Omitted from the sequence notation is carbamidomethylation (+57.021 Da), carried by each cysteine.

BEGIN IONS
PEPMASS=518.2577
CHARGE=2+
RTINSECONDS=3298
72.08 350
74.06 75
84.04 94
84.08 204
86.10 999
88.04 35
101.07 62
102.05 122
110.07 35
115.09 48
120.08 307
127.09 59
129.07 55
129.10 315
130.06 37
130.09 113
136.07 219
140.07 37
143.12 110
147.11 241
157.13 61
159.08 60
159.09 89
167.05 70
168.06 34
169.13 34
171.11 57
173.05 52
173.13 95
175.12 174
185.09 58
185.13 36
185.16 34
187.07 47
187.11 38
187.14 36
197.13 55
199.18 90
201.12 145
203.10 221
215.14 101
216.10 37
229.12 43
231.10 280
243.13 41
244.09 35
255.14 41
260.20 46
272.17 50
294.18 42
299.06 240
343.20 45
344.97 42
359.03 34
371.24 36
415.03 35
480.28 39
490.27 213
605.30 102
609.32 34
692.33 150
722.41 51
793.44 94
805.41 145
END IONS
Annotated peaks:
- y1, 175.12
- y2, 272.17
- y3, 343.20
- y4, 490.27
- y5, 605.30
- y6, 692.33
- y7, 805.41
- b2, 231.10
- y2-NH3, 255.14
- a1, 74.06
- a2, 203.10
- LS-CO internal, 173.13
- LS internal, 201.12
- EL-CO internal, 215.14
- EL internal, 243.13
- Imm-E-H2O, 84.04
- Imm-L/I, 86.10
- Imm-D, 88.04
- Imm-E, 102.05
- Imm-F, 120.08
Rank 1: TELSDFAPR
Match confidence: high
Precursor error: -2.3 ppm
Cleavages seen: 7 of 8
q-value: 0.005
Residues the ladder does not order: T1-E2

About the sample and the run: The protein sample was treated with trypsin for digestion. Run on Q Exactive Plus, fragmented with HCD.